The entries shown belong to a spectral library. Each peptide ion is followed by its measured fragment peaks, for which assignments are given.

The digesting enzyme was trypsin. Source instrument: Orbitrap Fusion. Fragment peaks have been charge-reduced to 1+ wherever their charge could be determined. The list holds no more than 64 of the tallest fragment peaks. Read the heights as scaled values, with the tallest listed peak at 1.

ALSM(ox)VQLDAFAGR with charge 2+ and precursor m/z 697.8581
178.053  1.000, 210.026  0.774, 235.075  0.420, 877.459  0.377 (y8), 265.980  0.364, 976.517  0.321 (y9), 749.401  0.289 (y7), 192.015  0.283,
129.102  0.264, 521.283  0.255 (y5), 636.308  0.238 (y6), 120.081  0.214 (Imm-F), 157.134  0.214 (a2), 136.076  0.195, 160.042  0.184, 878.442  0.162,
185.128  0.151 (b2), 123.989  0.135, 777.387  0.135, 133.043  0.134, 977.508  0.129, 239.096  0.129, 175.119  0.123 (y1), 176.020  0.116,
130.086  0.114, 147.113  0.109, 254.150  0.107 (b3-H2O), 294.045  0.104, 159.092  0.102, 890.478  0.085, 334.145  0.084 (internal SM(ox)V), 303.178  0.078 (y3),
115.021  0.077, 450.242  0.076 (y4), 101.071  0.076 (Imm-Q), 232.139  0.074 (y2), 419.192  0.073 (b4), 221.086  0.071, 750.389  0.071, 110.071  0.070,
243.134  0.063, 690.341  0.063, 860.437  0.057 (y8-NH3), 401.182  0.055 (b4-H2O), 134.993  0.055, 153.066  0.054, 203.103  0.052, 165.999  0.049,
252.035  0.049, 274.120  0.048, 889.468  0.048, 149.044  0.048, 201.123  0.047, 665.853  0.047 (parent-CH4SO²⁺), 1179.324  0.047, 171.076  0.047,
217.062  0.047, 472.277  0.046, 215.139  0.045, 143.587  0.045, 183.150  0.045, 177.851  0.045, 447.254  0.043, 154.050  0.041
Estimated confidence: almost certain